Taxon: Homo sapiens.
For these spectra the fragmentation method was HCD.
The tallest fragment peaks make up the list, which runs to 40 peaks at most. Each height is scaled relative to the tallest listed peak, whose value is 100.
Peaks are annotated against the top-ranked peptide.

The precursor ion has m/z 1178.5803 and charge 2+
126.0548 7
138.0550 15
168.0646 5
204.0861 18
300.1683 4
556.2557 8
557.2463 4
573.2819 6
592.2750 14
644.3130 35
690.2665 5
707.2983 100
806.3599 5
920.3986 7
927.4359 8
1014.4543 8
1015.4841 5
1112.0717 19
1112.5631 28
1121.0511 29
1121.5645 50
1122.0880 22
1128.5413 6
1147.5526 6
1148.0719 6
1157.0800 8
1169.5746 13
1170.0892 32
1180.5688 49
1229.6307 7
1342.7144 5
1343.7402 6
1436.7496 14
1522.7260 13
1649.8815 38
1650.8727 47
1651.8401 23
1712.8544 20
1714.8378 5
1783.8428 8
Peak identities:
| m/z | ion |
|---|---|
| 707.2983 | b_5 |
| 1650.8727 | y_15 isotope |
| 1649.8815 | y_15 |
| 644.3130 | y_5 |
| 1170.0892 | precursor-NH3 2+ |
| 1712.8544 | b_15 |
| 1112.0717 | b_19 2+ |
| 592.2750 | b_4 |
| 1436.7496 | y_13 |
| 1169.5746 | precursor-H2O 2+ |
| 556.2557 | y_4-NH3 |
| 927.4359 | y_8 |
| 1014.4543 | y_9 |
| 1229.6307 | b_10 |
| 920.3986 | b_7 |
| 573.2819 | y_4 |
| 1342.7144 | b_11 |
| 690.2665 | b_5-NH3 |
| 806.3599 | b_6 |
| 300.1683 | b_2 |
Sequence: (ac)-TRYEDVNPVLLSGPEAPWRD, almost certain
PTMs: acetylation on the N-terminus
Explained intensity: 56%
Protein's organism: Homo sapiens
Measured neutral mass: 2355.146 Da